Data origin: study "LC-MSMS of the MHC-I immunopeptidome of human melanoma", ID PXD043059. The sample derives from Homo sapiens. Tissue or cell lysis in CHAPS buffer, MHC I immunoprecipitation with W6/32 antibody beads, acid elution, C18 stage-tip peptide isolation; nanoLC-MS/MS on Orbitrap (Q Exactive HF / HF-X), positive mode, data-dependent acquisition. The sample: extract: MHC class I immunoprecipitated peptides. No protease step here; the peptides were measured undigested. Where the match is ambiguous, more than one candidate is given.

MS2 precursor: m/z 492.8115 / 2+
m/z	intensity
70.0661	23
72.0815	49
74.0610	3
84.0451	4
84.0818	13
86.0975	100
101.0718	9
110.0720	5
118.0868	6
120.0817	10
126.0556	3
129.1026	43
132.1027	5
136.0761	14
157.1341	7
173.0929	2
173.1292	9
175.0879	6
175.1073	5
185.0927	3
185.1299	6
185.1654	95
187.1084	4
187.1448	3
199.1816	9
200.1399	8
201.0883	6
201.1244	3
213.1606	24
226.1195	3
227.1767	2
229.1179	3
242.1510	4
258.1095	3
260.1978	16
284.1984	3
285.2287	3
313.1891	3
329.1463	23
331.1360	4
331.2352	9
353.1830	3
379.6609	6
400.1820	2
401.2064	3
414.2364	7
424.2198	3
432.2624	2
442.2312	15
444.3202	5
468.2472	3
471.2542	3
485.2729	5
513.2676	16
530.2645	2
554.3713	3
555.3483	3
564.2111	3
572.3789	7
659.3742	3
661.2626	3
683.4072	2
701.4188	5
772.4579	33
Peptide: VIAEQLAKL
Confidence in the match: 99%
Modified residues: none
Calculated monoisotopic mass: 983.6015 Da
Explained intensity: 67%
Bonds covered: 7 of 8
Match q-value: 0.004
Protein: Conserved oligomeric Golgi complex subunit 5 (COG5, Q9UP83)
Position in protein: 87-95
Taxon: Homo sapiens
Residues the ladder does not order: V1-I2
Peak assignments: 132.1027 [y(1)]; 260.1978 [y(2)]; 331.2352 [y(3)]; 444.3202 [y(4)]; 572.3789 [y(5)]; 701.4188 [y(6)]; 772.4579 [y(7)]; 213.1606 [b(2)]; 284.1984 [b(3)]; 555.3483 [y(5)-NH3]; 683.4072 [y(6)-H2O]; 185.1654 [a(2)]; 157.1341 [internal IA-CO]; 173.0929 [internal AE-CO]; 185.1299 [internal IA]; 200.1399 [internal AK]; 201.0883 [internal AE]; 242.1510 [internal QL]; 258.1095 [internal EQ]; 313.1891 [internal QLA]; 329.1463 [internal AEQ]; 442.2312 [internal IAEQ]; 72.0815 [imm(V)]; 84.0451 [imm(E-H2O)]; 84.0818 [imm(K-NH3)]; 86.0975 [imm(L/I)]; 101.0718 [imm(Q)]